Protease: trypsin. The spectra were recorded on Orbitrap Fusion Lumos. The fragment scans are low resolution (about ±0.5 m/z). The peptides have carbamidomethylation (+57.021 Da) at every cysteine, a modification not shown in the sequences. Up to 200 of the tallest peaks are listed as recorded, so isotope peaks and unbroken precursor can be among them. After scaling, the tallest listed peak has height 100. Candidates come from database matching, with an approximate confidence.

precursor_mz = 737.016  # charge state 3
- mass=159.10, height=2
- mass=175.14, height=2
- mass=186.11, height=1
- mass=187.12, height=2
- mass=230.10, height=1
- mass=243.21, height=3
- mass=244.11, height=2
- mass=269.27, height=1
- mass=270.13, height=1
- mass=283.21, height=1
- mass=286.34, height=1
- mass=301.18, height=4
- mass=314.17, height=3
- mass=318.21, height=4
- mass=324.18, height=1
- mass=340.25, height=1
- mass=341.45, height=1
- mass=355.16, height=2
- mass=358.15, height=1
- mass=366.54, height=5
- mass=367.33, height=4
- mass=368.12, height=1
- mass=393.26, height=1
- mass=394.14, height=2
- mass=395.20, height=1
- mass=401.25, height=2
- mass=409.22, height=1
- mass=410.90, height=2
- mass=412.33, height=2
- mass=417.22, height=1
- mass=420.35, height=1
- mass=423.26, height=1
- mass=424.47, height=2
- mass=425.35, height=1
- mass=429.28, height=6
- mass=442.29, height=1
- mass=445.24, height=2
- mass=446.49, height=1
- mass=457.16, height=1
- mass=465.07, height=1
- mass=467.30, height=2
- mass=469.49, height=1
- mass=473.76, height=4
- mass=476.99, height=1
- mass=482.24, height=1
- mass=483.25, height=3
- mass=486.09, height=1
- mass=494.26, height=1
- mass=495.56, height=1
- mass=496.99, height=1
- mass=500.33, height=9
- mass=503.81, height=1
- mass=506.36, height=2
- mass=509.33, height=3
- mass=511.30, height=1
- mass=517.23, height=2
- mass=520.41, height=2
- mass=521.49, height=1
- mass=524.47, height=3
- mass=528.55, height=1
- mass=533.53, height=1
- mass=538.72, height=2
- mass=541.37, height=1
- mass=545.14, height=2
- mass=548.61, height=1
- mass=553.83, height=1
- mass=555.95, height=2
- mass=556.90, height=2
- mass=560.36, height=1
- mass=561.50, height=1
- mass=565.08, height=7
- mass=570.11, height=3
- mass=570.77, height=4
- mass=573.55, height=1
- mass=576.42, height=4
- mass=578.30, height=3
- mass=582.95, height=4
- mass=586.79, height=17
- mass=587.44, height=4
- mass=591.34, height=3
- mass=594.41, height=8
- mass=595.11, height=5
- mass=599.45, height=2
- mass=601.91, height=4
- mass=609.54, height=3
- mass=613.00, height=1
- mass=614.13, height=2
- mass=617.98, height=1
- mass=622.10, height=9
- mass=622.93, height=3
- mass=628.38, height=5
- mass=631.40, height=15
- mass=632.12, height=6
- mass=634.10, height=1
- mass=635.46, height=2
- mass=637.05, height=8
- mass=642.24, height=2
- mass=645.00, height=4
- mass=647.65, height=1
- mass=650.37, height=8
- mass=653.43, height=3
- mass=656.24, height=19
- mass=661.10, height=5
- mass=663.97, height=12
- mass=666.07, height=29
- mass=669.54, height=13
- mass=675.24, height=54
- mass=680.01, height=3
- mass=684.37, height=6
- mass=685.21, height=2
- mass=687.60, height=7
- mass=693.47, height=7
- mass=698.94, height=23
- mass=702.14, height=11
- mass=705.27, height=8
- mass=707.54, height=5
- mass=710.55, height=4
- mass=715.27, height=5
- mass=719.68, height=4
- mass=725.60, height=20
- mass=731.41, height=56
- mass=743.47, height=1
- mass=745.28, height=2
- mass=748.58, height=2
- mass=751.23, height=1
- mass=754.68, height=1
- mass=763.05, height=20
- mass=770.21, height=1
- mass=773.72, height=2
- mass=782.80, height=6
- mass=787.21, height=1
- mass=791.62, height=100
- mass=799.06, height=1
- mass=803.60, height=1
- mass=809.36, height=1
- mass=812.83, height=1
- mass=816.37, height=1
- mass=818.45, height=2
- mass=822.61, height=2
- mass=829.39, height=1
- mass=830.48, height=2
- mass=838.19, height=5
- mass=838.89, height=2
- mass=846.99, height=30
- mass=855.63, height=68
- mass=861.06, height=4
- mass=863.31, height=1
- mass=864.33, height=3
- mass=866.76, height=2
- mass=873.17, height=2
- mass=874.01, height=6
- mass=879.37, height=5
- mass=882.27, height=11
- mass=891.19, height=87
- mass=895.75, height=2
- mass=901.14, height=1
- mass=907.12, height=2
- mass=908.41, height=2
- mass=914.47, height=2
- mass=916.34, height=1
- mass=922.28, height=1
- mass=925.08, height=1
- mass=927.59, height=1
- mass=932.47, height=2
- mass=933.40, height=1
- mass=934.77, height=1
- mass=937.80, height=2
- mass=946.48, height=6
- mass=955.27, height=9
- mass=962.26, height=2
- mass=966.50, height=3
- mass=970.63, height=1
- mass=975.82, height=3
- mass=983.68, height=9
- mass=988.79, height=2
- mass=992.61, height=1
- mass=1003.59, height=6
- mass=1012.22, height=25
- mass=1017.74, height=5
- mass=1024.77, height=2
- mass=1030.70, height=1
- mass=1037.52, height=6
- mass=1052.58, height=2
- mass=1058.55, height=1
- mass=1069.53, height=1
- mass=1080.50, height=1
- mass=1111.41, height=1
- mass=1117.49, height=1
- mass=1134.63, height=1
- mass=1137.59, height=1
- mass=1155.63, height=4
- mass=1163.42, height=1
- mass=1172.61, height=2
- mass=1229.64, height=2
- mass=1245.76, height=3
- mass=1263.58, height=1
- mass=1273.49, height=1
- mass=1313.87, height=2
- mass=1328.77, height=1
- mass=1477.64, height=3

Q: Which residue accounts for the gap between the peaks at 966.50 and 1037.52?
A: The difference is 71.02, which corresponds to alanine (A), residue mass 71.04.

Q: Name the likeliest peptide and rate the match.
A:
  DAGGQAQGGHSAPEVDRQSVSR | 0.99

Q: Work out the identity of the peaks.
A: 791.62 [y(15)++], 891.19 [y(17)++], 855.63 [y(16)++], 731.41 [prec-H2O+++], 675.24 [y(20)+++], 666.07 [y(12)++], 1012.22 [y(20)++], 698.94 [y(21)+++], 725.60 [y(13)-H2O++], 763.05 [y(14)++], 656.24 [y(19)+++], 586.79 [y(10)++], 882.27 [y(17)-H2O++ or y(17)-NH3++], 622.10 [y(11)++], 500.33 [b(6)], 983.68 [y(19)++], 955.27 [y(18)++], 637.05 [y(18)+++], 594.41 [y(17)+++], 946.48 [y(8)], 1037.52 [b(12)], 429.28 [b(5)], 879.37 [b(10)], 628.38 [b(7)], 301.18 [b(4)], 576.42 [y(5)], 966.50 [b(11)], 1477.64 [b(16)], 1172.61 [y(10)]